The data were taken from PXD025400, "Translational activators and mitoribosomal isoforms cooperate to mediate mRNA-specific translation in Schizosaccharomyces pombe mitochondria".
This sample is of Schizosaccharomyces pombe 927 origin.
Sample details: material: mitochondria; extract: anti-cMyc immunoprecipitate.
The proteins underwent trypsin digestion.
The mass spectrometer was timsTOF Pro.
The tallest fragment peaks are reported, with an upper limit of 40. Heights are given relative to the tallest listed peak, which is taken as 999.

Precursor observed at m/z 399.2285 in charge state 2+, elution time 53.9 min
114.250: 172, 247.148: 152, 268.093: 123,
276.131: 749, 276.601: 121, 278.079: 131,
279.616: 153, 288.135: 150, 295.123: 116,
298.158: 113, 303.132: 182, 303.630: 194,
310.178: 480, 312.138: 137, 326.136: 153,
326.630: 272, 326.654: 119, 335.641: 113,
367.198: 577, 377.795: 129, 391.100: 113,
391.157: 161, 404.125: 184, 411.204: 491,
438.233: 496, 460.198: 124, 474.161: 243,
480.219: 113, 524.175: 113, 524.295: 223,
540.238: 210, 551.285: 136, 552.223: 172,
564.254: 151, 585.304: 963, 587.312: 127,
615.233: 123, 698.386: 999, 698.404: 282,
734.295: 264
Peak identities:
y6	698.386
y5	585.304
y3	367.198
y4	438.233
y2	310.178
Hits:
* VLFAGYK: firm
Modifications: none
Chemical formula: C40H60N8O9
Calculated monoisotopic mass: 796.4483 Da
Mass error: -7.4 ppm
Explained intensity: 35%
Bonds covered: 5 of 6
From protein: DNA-directed RNA polymerase II subunit RPB11 (rpb11, P87123)
Residues: 55-61
Precursor neutral mass: 796.442 Da